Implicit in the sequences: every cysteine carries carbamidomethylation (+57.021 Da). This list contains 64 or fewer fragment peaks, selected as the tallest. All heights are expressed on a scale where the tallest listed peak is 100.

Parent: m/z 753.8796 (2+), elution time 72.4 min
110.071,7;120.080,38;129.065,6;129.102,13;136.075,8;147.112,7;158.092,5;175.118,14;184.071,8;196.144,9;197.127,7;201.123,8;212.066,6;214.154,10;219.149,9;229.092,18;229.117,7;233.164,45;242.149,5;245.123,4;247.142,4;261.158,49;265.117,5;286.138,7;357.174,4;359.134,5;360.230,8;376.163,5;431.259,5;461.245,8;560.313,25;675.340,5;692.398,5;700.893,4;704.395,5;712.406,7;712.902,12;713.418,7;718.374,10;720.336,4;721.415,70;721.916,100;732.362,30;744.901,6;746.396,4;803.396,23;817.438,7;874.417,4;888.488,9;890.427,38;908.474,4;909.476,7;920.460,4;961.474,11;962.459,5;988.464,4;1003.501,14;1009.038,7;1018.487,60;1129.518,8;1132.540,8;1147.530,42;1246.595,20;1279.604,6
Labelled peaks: 120.08: Imm-F; 129.07: int(GA); 158.09: y1-NH3; 175.12: y1; 201.12: int(VT); 219.15: int(FV-CO); 229.12: int(VE); 233.16: a2; 247.14: int(FV); 261.16: b2; 286.14: int(VEG); 357.17: int(VEGA); 360.23: b3; 461.25: y4; 560.31: y5; 675.34: y6; 732.36: y7; 803.40: y8; 890.43: y9; 961.47: y10; 1018.49: y11; 1129.52: y12-H2O; 1147.53: y12; 1246.60: y13
Hits:
1. LFVEGASAGDVTQGR (0.99)
Mods: none; Chemical formula: C64H103N19O23; Error: -1.8 ppm; Share of listed intensity explained: 52%; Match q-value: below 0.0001; Residues whose order the peaks leave open: L1-F2, T12-G14

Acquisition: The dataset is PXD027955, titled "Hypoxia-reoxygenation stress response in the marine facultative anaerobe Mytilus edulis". Sample organism: Mytilus edulis. Conditions of this sample: material: digestive gland mitochondria; extract: phosphoprotein enrichment; treatment: normoxic control. The digesting enzyme was trypsin. Data acquired on Q Exactive.